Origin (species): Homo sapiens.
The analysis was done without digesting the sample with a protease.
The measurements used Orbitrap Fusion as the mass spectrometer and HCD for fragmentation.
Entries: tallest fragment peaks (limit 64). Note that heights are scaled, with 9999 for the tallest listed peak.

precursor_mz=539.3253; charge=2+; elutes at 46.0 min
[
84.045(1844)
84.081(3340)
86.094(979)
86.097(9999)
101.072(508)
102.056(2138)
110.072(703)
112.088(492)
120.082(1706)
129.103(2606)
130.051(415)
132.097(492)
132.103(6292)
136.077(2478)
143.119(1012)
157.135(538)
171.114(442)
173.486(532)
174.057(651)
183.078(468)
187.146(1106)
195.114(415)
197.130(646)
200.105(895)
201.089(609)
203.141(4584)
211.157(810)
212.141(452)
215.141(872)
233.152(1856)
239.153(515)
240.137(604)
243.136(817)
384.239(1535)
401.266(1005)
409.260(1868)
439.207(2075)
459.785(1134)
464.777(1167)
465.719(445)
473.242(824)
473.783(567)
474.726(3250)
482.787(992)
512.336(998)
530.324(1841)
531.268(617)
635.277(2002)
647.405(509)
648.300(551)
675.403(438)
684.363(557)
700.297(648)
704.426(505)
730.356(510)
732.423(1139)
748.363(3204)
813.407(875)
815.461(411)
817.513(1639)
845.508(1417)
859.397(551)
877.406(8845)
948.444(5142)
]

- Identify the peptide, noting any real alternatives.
  1. RVQKYGLTL [near certain]

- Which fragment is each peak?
  84.045,imm. Q-NH3
84.081,imm. K-NH3
86.097,imm. L/I
101.072,imm. Q
112.088,imm. R-NH3
132.103,y1
136.077,imm. Y
215.141,y2-H2O
233.152,y2
239.153,b2-NH3
384.239,b3
464.777,b8-H2O++
473.783,b8++
512.336,b4
530.324,prec-H2O++
647.405,a5
675.403,b5
704.426,a6
732.423,b6
817.513,a7
845.508,b7
Looks chimeric with: KM[Oxidation]TEELEAL (2+, m/z 540.27): y2 203.141, b5 635.277, b6 748.363, b7 877.406, b8 948.444